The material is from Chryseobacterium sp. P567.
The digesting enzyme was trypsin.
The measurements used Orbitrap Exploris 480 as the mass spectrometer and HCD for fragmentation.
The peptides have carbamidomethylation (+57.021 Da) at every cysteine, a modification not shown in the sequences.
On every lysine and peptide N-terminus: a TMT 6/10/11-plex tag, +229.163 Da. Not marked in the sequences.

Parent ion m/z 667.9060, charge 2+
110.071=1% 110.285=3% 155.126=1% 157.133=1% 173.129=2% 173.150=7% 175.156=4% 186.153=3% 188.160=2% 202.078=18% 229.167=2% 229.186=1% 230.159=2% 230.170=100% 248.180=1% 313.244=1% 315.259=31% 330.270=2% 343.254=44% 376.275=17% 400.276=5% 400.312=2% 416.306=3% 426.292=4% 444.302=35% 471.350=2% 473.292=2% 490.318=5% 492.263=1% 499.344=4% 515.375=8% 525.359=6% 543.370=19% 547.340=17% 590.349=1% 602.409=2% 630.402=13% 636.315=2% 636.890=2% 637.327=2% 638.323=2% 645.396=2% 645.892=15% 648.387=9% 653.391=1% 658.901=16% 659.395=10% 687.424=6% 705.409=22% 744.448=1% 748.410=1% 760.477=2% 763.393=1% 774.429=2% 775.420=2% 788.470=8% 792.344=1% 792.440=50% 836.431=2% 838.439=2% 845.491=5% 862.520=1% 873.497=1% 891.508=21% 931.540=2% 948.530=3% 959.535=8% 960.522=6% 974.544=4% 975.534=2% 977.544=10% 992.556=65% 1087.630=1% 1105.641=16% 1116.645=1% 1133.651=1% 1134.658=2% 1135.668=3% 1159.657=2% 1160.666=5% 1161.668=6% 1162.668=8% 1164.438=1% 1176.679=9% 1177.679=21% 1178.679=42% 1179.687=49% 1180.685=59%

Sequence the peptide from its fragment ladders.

In neutral form, the 2+ precursor at m/z 667.9060 has a mass of 1333.797 Da.

y-ion series, C-terminus onward, starting at 19.018 (water plus a proton):
y1 376.275: +357.257 = K(+229.16)
y2 490.318: +114.043 = N
y3 547.340: +57.022 = G
y4 648.387: +101.047 = T
y5 705.409: +57.022 = G
y6 792.440: +87.031 = S
From the last y ion up to MH+: 542.36 = an open gap

b series, N-terminal end first, starting from the mass of a proton (1.007):
b? 543.370: +542.363 = an open gap
b? 630.402: +87.032 = S
b? 687.424: +57.022 = G
b? 788.470: +101.046 = T
b? 845.491: +57.021 = G
b? 959.535: +114.044 = N
Difference between MH+ less water and the last b ion: 357.26 = K(+229.16)

The steps fix [gap 542.363]SGTGNK, where a mass stands for residues that they leave open.

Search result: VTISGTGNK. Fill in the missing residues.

542.363: [TMT6plex]-VTI, 542.363 by calculation
Total: 1333.797 Da calculated, 1333.797 Da from the precursor.

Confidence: confident
Fragment ions: whole tag 230.170, y6 792.440, y5 705.409, b3 543.370, y1 376.275, y3 547.340, precursor-18^2 658.901, b4 630.402, precursor-17^2 659.395, y4 648.387, a3 515.375, b6 788.470, b8 959.535, b5 687.424, b3-18 525.359, y2 490.318, b7 845.491, a6 760.477, a8 931.540, y6-18 774.429, y6-17 775.420, y2-17 473.292, a4 602.409